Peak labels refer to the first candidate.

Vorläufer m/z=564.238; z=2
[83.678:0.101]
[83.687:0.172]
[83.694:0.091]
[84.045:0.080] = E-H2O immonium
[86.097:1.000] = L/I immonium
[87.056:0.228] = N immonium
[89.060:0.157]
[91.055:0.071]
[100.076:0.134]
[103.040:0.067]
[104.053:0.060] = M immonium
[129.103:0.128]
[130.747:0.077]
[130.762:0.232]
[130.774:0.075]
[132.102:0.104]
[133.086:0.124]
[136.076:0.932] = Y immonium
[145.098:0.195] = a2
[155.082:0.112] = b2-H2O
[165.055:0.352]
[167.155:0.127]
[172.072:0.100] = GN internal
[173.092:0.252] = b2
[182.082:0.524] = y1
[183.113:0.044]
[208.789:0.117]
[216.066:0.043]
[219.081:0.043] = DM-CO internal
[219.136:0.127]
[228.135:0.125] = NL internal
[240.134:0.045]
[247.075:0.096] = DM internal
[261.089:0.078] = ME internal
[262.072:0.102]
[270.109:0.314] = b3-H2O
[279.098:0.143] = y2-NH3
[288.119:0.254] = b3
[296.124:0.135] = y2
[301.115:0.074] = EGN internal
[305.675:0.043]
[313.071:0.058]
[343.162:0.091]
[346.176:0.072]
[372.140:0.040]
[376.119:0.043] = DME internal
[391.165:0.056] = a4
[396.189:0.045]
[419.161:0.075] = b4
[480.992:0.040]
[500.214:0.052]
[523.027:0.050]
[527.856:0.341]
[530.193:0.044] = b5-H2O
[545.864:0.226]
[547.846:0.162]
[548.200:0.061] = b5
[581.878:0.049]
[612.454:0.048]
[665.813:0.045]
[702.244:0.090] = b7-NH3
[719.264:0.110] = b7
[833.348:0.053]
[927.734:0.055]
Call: ATDMEGNLNY, near certain, 99%
Modifications: none
Molecular formula: C46H70N12O19S
Calculated monoisotopic mass: 1126.4601 Da
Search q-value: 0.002
Species: Homo sapiens
Order not shown by the fragments: A1-T2, G6-N7

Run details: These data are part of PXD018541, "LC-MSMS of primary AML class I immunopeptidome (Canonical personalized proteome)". The sample comes from Homo sapiens. Enzyme field: none; sample not digested. The mass spectrometer was Q Exactive HF.